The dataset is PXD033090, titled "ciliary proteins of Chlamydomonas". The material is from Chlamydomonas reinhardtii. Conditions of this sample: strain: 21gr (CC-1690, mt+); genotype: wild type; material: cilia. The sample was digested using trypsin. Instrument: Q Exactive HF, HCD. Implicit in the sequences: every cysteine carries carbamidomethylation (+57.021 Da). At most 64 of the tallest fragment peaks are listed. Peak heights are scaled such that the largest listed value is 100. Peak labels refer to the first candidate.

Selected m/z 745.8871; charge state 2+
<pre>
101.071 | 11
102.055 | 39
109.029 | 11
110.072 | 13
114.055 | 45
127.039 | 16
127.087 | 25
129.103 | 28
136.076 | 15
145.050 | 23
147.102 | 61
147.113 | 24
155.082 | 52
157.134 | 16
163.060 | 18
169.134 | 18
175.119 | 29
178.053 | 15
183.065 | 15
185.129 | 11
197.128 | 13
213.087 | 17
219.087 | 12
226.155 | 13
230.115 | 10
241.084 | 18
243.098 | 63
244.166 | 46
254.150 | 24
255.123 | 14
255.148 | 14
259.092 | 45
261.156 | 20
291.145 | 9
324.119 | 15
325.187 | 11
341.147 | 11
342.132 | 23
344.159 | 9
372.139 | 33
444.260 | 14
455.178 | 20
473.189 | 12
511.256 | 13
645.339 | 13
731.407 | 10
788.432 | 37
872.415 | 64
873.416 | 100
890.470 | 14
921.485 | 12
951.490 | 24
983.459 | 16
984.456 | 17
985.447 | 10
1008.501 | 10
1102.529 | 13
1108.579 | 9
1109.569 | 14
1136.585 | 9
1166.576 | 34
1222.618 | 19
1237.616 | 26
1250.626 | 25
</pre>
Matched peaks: 175.119 [y1], 444.260 [y4], 731.407 [y7], 788.432 [y8], 951.490 [y9], 1109.569 [y11], 1166.576 [y12], 1237.616 [y13], 155.082 [b2], 254.150 [b3], 325.187 [b4], 127.087 [a2], 226.155 [a3], 136.076 [imm. Y]
Match: GPVAGSAYGSVTPTAR
Match confidence: high, 99%
PTMs: none | Formula: C64H103N19O22 | Precursor error: +4.8 ppm | Bond coverage: 9 of 15 | Protein: Uncharacterized protein (CHLRE_06g305251v5, A0A2K3DR91) | Stretches of unproven order: G1-P2, S6-A7, S10-T12, P13-A15